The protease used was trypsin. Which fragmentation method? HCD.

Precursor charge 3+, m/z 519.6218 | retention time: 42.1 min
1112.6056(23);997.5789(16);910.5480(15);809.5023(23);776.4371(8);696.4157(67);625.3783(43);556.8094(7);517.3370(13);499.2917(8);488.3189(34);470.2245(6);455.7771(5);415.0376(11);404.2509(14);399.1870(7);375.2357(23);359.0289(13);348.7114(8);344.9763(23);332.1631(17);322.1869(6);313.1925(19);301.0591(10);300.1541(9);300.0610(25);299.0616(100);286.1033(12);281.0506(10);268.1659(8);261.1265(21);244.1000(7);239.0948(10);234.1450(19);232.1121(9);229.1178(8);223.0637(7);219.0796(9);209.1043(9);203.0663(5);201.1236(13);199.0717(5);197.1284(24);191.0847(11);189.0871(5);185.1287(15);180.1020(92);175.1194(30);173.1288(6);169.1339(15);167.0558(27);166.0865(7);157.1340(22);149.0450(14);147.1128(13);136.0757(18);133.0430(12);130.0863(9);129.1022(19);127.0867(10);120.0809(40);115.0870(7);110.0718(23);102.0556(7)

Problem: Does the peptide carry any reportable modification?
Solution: Yes. Mods: oxidation on M2.

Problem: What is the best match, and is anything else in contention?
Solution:
* LM[+15.9949]ALDSTIAHLSLR (0.99)

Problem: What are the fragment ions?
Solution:
110.0718 → immonium H
175.1194 → y1
197.1284 → b2-64
261.1265 → b2
268.1659 → b3-64
300.1541 → internal ALD
313.1925 → y5^2
322.1869 → internal IAH
332.1631 → b3
348.7114 → y6^2
375.2357 → y3
455.7771 → y8^2
488.3189 → y4
499.2917 → y9^2
556.8094 → y10^2
625.3783 → y5
696.4157 → y6
809.5023 → y7
910.5480 → y8
997.5789 → y9
1112.6056 → y10